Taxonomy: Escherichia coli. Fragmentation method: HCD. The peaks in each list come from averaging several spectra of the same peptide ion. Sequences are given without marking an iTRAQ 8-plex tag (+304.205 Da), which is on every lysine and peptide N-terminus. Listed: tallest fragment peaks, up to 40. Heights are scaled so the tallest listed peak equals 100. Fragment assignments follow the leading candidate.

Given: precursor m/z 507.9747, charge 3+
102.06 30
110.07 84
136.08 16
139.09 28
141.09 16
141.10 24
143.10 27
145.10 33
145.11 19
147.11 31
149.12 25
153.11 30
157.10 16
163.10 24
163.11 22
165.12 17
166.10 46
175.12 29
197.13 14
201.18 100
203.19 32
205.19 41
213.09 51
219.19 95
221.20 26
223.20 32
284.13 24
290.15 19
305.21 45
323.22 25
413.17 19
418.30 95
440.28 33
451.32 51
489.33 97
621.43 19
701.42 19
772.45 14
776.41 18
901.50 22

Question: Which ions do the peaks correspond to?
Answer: 489.33 (b2), 418.30 (b1), 451.32 (y1), 305.21 (whole tag), 102.06 (imm(E)), 284.13 (int. APN(+0.98)), 901.50 (b6), 413.17 (int. PN(+0.98)AE), 701.42 (b4), 621.43 (y3), 772.45 (b5)

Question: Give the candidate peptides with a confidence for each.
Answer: LAPN(+0.98)AEIGK
Conf.: 0.99